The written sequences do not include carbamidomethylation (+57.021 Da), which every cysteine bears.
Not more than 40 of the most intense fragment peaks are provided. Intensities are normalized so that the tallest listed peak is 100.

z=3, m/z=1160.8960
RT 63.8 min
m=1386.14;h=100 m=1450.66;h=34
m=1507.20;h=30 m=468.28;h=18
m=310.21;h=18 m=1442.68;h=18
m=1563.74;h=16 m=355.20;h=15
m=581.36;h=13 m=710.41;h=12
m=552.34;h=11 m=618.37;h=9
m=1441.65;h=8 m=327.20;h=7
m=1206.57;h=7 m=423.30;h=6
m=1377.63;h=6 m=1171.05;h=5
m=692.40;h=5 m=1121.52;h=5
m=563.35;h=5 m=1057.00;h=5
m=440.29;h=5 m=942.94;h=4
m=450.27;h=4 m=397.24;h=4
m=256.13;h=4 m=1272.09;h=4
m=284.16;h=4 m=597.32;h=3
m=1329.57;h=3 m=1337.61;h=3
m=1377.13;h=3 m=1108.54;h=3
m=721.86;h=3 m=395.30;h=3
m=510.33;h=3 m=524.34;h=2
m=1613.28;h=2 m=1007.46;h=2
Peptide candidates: {"ASPVLLEPMMAVEVETPEDYTGTVMGDLSSRR": "90%"}
PTMs: none
Precursor mass error: +1.1 ppm
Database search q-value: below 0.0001
From protein: Elongation factor G (fusA, Q0K611)
Protein's organism: Cupriavidus necator
Interpreted peaks:
1386.14  y_25^2
1450.66  y_26^2
1507.20  y_27^2
468.28  b_5
310.21  int. PVL
1563.74  y_28^2
355.20  b_4
581.36  b_6
710.41  b_7
552.34  int. PVLLE
618.37  y_5
1441.65  y_26-H2O^2
327.20  a_4
1206.57  y_22^2
423.30  int. PVLL
1377.63  y_25-NH3^2
1171.05  y_21^2
692.40  b_7-H2O
1121.52  y_20^2
563.35  b_6-H2O
1057.00  y_19^2
440.29  a_5
942.94  y_17^2
450.27  b_5-H2O
397.24  int. SPVL
256.13  b_3
1272.09  y_23^2
284.16  int. SPV
1337.61  y_24^2
1377.13  y_25-H2O^2
721.86  y_13^2
1613.28  y_29^2
1007.46  y_18^2

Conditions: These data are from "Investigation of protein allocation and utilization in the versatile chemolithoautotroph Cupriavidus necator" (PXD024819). This sample is of Cupriavidus necator H16 origin. Recorded for this sample: strain: H16 (DSM 428); genome: GCA_000009285.2; material: whole cells; setting: chemostat steady state; medium: minimal medium, ammonium limitation (fructose carbon source); dilution rate: 0.25 per hour. For digestion, trypsin was used. Tandem mass spectra were obtained on Q Exactive HF by means of HCD fragmentation.